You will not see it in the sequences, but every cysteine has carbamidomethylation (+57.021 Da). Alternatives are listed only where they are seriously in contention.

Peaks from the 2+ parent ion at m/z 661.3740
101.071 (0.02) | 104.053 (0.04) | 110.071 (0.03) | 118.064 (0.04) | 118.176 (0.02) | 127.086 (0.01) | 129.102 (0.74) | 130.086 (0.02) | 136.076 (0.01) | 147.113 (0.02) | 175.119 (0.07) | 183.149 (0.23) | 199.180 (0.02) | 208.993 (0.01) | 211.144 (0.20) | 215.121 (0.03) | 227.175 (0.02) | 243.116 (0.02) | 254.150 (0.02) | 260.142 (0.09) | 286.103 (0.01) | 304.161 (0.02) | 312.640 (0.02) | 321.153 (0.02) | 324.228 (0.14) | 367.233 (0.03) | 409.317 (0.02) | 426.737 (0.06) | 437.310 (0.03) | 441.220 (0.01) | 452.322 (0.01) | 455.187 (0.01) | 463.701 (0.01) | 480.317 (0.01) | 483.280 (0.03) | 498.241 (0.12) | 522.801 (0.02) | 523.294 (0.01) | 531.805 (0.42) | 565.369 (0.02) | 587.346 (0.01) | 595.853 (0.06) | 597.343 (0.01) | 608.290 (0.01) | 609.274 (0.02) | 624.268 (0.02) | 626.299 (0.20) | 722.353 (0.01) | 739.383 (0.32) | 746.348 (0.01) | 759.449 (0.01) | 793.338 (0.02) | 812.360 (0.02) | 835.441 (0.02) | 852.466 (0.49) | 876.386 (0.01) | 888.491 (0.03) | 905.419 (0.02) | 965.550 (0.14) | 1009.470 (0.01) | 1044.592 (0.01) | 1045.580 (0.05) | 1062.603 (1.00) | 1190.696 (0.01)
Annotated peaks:
ion	m/z
y9	1062.603
y7	852.466
y9^2	531.805
y6	739.383
PI-CO internal	183.149
PI internal	211.144
y5	626.299
PIL internal	324.228
y8	965.550
y4	498.241
b2	260.142
y1	175.119
y7^2	426.737
y10^2	595.853
y9-NH3	1045.580
M immonium	104.053
H immonium	110.071
PILL internal	437.310
y8^2	483.280
b2-NH3	243.116
y5-NH3	609.274
y7-NH3	835.441
y2	304.161
y9-H2O^2	522.801
IL internal	227.175
Q immonium	101.071
IL-CO internal	199.180
PILLQ internal	565.369
y5-H2O	608.290
y9-H2O	1044.592
y9-NH3^2	523.294
KPIL internal	452.322
y10	1190.696
y10-NH3^2	587.346
y6-NH3	722.353
y3	441.220
Candidate: MKPILLQGHER [confident]
Modified residues: none | Elemental formula: C58H100N18O15S | Backbone bonds with an ion: 10 of 10 | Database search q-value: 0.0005 | Taxon: Homo sapiens

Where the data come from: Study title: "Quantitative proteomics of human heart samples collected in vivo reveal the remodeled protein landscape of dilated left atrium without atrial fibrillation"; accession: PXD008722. The specimen is from Homo sapiens. Deep label-free proteomics of cardiac biopsies taken during mitral valve surgery from patients with mitral valve regurgitation and dilated left atrium but no atrial fibrillation, comparing right atrium, left atrium and left ventricle. These runs cover only right atrial biopsies from three individuals, each pre-fractionated into 12 high-pH fractions. The sample: material: right atrium biopsy; clinical group: mitral valve regurgitation; fraction: 2. Enzyme used for proteolysis: trypsin. These are HCD spectra acquired on Q Exactive.